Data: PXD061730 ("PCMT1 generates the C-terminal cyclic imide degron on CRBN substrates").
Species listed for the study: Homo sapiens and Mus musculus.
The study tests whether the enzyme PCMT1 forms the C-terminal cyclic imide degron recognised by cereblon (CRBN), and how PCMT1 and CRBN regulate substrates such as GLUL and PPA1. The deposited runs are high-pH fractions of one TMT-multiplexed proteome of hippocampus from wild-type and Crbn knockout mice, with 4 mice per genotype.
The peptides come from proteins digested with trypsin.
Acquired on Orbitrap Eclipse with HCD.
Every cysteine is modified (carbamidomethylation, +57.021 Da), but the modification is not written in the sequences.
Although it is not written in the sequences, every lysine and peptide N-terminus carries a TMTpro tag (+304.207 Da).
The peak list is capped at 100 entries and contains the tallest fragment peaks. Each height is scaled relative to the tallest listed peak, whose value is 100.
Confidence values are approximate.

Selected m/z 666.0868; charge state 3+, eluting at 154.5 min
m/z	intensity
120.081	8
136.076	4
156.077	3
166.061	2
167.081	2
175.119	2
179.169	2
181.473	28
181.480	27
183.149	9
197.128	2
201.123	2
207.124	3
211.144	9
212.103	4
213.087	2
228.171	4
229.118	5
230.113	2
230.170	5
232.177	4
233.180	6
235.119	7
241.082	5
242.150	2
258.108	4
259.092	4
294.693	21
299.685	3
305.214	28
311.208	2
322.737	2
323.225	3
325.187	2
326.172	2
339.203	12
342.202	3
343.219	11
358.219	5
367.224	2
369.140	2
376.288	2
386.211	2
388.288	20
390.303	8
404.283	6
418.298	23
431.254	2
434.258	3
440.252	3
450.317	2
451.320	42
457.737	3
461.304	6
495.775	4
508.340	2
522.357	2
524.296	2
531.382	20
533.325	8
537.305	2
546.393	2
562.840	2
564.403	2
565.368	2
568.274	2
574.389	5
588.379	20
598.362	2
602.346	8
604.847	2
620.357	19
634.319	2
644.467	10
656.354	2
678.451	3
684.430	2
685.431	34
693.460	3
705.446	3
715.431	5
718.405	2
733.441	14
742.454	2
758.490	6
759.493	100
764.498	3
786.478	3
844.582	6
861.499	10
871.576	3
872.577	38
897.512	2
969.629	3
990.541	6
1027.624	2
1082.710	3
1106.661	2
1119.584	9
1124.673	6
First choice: LLLDIPLQTPHK
Posterior probability: 0.99
Modifications: only the fixed ones; Calculated monoisotopic mass: 1995.2378 Da; Precursor error: +0.4 ppm; Backbone bonds with an ion: 11 of 11; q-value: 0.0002; Observed mass: 1995.239 Da; Order not fixed by the main ion series: none
Peak labels: 183.149 -> internal-IP-CO | 201.123 -> internal-LD-CO | 207.124 -> internal-PH-CO | 211.144 -> internal-IP | 212.103 -> internal-QT-H2O | 229.118 -> internal-LD | 230.113 -> internal-QT | 235.119 -> internal-PH | 242.150 -> internal-LQ | 294.693 -> y2++ | 305.214 -> whole tag | 326.172 -> internal-DIP | 339.203 -> internal-PLQ | 342.202 -> internal-LLD | 343.219 -> y3++ | 390.303 -> a1 | 418.298 -> b1 | 440.252 -> internal-PLQT | 451.320 -> y1 | 531.382 -> b2 | 537.305 -> internal-PLQTP | 562.840 -> y7++ | 588.379 -> y2 | 644.467 -> b3 | 685.431 -> y3 | 733.441 -> y10++ | 759.493 -> b4 | 786.478 -> y4 | 844.582 -> a5 | 872.577 -> b5 | 897.512 -> y5-NH3 | 969.629 -> b6 | 1027.624 -> y6 | 1082.710 -> b7 | 1106.661 -> y7-H2O | 1124.673 -> y7